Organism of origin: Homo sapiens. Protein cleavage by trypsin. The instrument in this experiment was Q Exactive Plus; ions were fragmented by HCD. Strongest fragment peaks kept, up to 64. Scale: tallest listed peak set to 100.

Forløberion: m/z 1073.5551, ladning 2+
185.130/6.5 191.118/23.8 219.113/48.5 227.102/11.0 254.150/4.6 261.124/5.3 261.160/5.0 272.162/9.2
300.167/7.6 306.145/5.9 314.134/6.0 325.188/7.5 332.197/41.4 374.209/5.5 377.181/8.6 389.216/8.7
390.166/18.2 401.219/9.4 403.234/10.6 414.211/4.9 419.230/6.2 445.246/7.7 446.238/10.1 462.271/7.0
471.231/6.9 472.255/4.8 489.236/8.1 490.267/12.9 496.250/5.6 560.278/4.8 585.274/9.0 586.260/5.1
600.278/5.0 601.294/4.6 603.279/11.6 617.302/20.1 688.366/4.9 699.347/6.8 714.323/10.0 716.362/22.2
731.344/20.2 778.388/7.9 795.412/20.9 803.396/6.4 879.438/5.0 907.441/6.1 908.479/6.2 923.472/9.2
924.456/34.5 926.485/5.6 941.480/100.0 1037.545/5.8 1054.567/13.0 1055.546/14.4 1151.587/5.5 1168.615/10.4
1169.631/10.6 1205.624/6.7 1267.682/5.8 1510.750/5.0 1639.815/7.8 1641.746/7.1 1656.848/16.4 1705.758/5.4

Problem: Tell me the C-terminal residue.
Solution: Glutamine, symbol Q.

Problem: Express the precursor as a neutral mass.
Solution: First m/z − 1.00728, then × 2: 2145.096 Da.

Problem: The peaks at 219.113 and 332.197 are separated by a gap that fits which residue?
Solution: Subtraction gives 113.084, which matches the residue mass of leucine or isoleucine (L/I) (113.084).

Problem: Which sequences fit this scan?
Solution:
1) AFLASPEYVNLPINGNGK[GG]Q (99%)

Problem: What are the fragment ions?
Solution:
m/z 389.216: y2
m/z 446.238: y3
m/z 560.278: y4
m/z 617.302: y5
m/z 731.344: y6
m/z 941.480: y8
m/z 1054.567: y9
m/z 1168.615: y10
m/z 1267.682: y11
m/z 1656.848: y14
m/z 219.113: b2
m/z 332.197: b3
m/z 403.234: b4
m/z 490.267: b5
m/z 716.362: b7
m/z 1205.624: b11
m/z 600.278: y5-NH3
m/z 714.323: y6-NH3
m/z 924.456: y8-NH3
m/z 1037.545: y9-NH3
m/z 1151.587: y10-NH3
m/z 1639.815: y14-NH3
m/z 472.255: b5-H2O
m/z 191.118: a2
m/z 462.271: a5
m/z 688.366: a7
m/z 185.130: internal-LA
m/z 227.102: internal-PE
m/z 254.150: internal-LAS-H2O
m/z 261.160: internal-FL
m/z 272.162: internal-LAS
m/z 300.167: internal-GK[GG]
m/z 314.134: internal-SPE
m/z 325.188: internal-NLP
m/z 377.181: internal-YVN
m/z 390.166: internal-PEY
m/z 414.211: internal-NGK[GG]
m/z 419.230: internal-FLAS
m/z 471.231: internal-GNGK[GG]
m/z 489.236: internal-PEYV
m/z 496.250: internal-PINGN
m/z 603.279: internal-PEYVN

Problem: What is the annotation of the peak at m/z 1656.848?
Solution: The identity of the m/z 1656.848 peak is y14: the last 14 residues (PEYVNLPINGNGKQ), charge 1+.

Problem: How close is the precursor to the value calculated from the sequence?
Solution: The deviation from the calculated m/z of 1073.5500 is +4.7 ppm.

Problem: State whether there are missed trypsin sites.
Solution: Zero.

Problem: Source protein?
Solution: Glutathione S-transferase P (GSTP1, P09211), residues 192 to 210.